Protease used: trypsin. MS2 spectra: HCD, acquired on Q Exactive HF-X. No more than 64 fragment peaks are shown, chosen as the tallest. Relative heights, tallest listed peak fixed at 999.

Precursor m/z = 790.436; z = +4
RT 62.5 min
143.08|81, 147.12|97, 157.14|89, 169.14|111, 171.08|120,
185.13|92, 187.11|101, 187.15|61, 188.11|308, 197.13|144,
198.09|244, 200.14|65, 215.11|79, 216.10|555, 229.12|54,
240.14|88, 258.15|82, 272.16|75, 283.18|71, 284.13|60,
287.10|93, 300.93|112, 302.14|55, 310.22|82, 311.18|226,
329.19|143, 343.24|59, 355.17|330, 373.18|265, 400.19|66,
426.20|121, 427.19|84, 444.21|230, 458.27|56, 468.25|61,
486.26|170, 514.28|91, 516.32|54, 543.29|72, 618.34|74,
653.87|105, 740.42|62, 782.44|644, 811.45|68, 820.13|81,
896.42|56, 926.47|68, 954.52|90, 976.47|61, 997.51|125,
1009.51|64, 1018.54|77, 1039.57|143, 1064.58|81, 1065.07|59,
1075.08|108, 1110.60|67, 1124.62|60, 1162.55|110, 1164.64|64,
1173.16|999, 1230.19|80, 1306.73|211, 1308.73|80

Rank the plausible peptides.
NTIDVSAIPVLQSLTHYPVIADASHAAGVAK [99%]

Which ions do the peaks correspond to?
143.08 AA internal; 147.12 y1; 157.14 AI-CO internal; 169.14 PV-CO internal; 185.13 AI internal; 187.11 VS internal; 188.11 a2; 197.13 PV internal; 198.09 b2-H2O; 200.14 y2-H2O; 215.11 DV internal; 216.10 b2; 229.12 ID internal; 240.14 VSA-H2O internal; 258.15 VSA internal; 272.16 SAI internal; 284.13 DVS-H2O internal; 302.14 DVS internal; 310.22 IPV internal; 311.18 b3-H2O; 329.19 b3; 373.18 DVSA internal; 426.20 b4-H2O; 427.19 b4-NH3; 444.21 b4; 516.32 y6; 543.29 b5; 653.87 y14++; 740.42 y8; 782.44 y23+++; 811.45 y9; 820.13 y24+++; 926.47 y10; 954.52 y19++; 997.51 y11; 1018.54 y20++; 1075.08 y21++; 1110.60 y12; 1124.62 y22++; 1164.64 y23-NH3++; 1173.16 y23++; 1306.73 y14; 1308.73 y26++